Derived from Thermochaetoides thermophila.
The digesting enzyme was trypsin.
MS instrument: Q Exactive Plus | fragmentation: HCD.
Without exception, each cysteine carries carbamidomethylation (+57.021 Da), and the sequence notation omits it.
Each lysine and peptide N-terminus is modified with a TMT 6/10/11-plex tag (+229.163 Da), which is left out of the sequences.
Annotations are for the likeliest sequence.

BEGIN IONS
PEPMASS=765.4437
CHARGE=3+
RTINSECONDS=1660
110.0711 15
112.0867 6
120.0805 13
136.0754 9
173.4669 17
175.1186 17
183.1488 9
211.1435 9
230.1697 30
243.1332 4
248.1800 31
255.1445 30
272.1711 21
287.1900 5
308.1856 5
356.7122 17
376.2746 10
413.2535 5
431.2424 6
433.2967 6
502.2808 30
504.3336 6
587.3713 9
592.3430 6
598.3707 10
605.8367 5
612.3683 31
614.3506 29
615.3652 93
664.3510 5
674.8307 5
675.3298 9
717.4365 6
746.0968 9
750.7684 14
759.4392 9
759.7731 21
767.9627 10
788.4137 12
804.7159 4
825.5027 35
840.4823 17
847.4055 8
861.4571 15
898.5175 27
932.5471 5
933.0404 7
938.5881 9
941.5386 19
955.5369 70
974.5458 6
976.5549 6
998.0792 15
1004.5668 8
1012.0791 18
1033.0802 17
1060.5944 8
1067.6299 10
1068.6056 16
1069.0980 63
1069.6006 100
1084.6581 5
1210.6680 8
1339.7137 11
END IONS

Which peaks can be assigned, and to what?
y1 +R 175.12 | y2 +P 272.17 | y7 861.46 | y8 +I 974.55 | y10^2 +RP 614.35 | y14^2 840.48 | y16^2 +AL 932.55 | y18^2 +GS 1004.57 | b1 +G 287.19 | b3 +GS 431.24 | b4 +A 502.28 | b5 +L 615.37 | b7 +PL 825.50 | b8 +I 938.59 | b9 +E 1067.63 | b10^2 +R 612.37 | b12^2 +PI 717.44 | b13^2 +T 767.96 | b15^2 +FN 898.52 | b16^2 +N 955.54 | b17^2 +I 1012.08 | y2-17 255.14 | y10-17 1210.67 | y10-17^2 605.84 | y11-17 1339.71 | a5 587.37 | precursor-18^3 759.44 | precursor-17^3 759.77 | LP-28 internal 183.15 | LP internal 211.14 | IE internal 243.13 | immonium R-17 112.09 | immonium F 120.08 | whole tag 230.17 | y16^2+i 933.04

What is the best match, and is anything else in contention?
GGSALPLIERPITFNNIPR
Assignment confidence: confident

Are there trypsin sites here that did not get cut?
None.

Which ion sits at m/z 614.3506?
At m/z 614.3506 the ion is y10^2, which denotes the last 10 residues (RPITFNNIPR), charge 2+.